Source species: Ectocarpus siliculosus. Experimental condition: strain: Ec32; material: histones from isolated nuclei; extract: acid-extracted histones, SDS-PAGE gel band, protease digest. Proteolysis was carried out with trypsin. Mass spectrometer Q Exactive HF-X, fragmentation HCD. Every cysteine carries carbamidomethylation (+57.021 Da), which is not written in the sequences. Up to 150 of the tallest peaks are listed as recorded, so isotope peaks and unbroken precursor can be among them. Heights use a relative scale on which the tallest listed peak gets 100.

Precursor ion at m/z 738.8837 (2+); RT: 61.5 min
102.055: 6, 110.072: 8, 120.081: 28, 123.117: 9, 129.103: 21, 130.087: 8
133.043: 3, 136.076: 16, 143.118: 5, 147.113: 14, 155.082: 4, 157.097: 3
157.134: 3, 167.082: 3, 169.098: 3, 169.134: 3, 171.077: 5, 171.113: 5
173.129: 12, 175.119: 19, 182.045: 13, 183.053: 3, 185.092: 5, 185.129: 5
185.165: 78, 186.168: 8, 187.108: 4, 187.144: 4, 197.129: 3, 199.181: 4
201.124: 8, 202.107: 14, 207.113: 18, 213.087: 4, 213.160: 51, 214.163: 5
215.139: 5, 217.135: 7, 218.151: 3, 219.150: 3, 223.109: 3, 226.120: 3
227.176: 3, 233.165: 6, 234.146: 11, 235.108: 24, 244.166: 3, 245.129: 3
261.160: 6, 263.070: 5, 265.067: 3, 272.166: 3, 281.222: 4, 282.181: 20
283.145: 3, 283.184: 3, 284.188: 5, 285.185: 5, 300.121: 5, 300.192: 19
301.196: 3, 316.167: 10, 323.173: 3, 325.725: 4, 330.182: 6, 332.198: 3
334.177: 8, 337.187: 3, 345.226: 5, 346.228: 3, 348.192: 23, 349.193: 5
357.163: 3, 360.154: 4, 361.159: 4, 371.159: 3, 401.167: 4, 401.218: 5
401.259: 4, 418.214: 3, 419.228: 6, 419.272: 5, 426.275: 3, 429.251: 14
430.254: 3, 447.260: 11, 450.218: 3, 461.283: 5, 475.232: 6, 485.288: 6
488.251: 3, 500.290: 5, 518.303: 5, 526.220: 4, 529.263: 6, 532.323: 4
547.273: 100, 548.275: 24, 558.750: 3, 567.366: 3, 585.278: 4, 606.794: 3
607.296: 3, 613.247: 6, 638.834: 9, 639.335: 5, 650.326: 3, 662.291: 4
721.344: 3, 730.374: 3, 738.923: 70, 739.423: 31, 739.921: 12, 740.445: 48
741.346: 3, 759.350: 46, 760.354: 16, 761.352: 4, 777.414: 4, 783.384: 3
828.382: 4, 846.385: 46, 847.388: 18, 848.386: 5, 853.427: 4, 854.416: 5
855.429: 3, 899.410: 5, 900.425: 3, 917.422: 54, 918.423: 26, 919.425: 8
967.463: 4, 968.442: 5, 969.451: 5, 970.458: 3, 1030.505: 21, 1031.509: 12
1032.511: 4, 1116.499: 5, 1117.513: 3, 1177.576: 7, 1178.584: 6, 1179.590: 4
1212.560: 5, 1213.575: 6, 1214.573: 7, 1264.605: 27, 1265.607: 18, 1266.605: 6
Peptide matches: {"IVSFLASPDPSESK": "high, 99%"}
Modifications: none; Theoretical neutral mass: 1475.7508 Da; Bond coverage: 10 of 13; Organism: Ectocarpus siliculosus; Precursor neutral mass: 1475.753 Da
Peaks accounted for: 102.055 immonium E, 120.081 immonium F, 129.103 y1-H2O, 130.087 y1-NH3, 147.113 y1, 157.097 internal-SP-CO, 157.134 internal-LA-CO, 167.082 internal-SP-H2O, 169.098 internal-VS-H2O, 185.092 internal-SP, 185.129 internal-LA, 185.165 a2, 186.168 a2 isotope, 187.108 internal-VS, 207.113 internal-SF-CO, 213.087 internal-PD, 213.160 b2, 214.163 b2 isotope, 233.165 internal-FL-CO, 234.146 y2, 235.108 internal-SF, 261.160 internal-FL, 282.181 b3-H2O, 283.184 b3-H2O isotope, 300.121 internal-SPD, 300.192 b3, 301.196 b3 isotope, 316.167 internal-VSF-H2O, 330.182 internal-SFL-H2O, 332.198 internal-FLA, 334.177 internal-VSF, 348.192 internal-SFL, 349.193 internal-SFL isotope, 371.159 internal-ASPD, 401.167 internal-PSES, 419.228 internal-SFLA, 429.251 b4-H2O, 430.254 b4-H2O isotope, 447.260 b4, 450.218 y4, 529.263 y5-H2O, 547.273 y5, 548.275 y5 isotope, 613.247 internal-PDPSES, 730.374 precursor-NH3 2+, 741.346 y7-H2O, 759.350 y7, 760.354 y7 isotope, 761.352 y7 2nd isotope, 846.385 y8, 847.388 y8 isotope, 848.386 y8 2nd isotope, 899.410 y9-H2O, 917.422 y9, 918.423 y9 isotope, 919.425 y9 2nd isotope, 1030.505 y10, 1031.509 y10 isotope, 1032.511 y10 2nd isotope, 1177.576 y11, 1178.584 y11 isotope, 1179.590 y11 2nd isotope, 1264.605 y12, 1265.607 y12 isotope, 1266.605 y12 2nd isotope